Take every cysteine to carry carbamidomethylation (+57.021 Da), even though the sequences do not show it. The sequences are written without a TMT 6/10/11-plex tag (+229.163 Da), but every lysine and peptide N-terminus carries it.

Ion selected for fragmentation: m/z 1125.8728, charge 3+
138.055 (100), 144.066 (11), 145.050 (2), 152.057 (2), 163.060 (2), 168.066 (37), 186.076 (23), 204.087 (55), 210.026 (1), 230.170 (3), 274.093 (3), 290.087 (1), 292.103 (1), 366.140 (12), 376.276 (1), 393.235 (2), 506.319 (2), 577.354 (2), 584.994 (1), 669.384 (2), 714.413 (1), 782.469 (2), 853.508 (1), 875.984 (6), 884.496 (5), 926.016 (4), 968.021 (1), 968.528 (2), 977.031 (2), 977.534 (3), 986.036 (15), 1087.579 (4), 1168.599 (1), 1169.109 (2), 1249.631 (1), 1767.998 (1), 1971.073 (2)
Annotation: 376.276 is y1 +K, 577.354 is y3 +SN, 714.413 is y4 +H, 393.235 is b1 +Y, 506.319 is b2 +L, 669.384 is b3 +Y, 782.469 is b4 +L, 853.508 is b5 +A, 138.055 is HexNAc fragment, 144.066 is HexNAc fragment, 168.066 is HexNAc-2H2O, 186.076 is HexNAc-H2O, 204.087 is HexNAc, 366.140 is HexHexNAc, 884.496 is Y0^2, 986.036 is Y1^2, 1087.579 is Y2^2, 1168.599 is Y3^2, 1249.631 is Y4^2, 1767.998 is Y0, 1971.073 is Y1, 230.170 is whole tag, 1169.109 is Y3^2+i
Top hit: YLYLASNHSNK carrying about 1607 Da of N-glycan of unsettled composition, taking the precursor as the M+1 isotope peak, 90%
Measured neutral mass: 3374.597 Da

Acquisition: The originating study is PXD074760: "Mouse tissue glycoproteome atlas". Sample species: Mus musculus. This study builds a tissue-resolved N-glycoproteome and proteome atlas of adult male and female C57BL/6N mice across 19 tissues to find sex-linked glycosylation differences. For each tissue, digests from five male and five female mice plus a pooled reference were TMT11plex-labelled, then analysed as HILIC-enriched glycopeptide and unenriched peptide fractions. Protein cleavage by trypsin. The peptide ions were fragmented by HCD; the mass spectrometer was Orbitrap Exploris 240.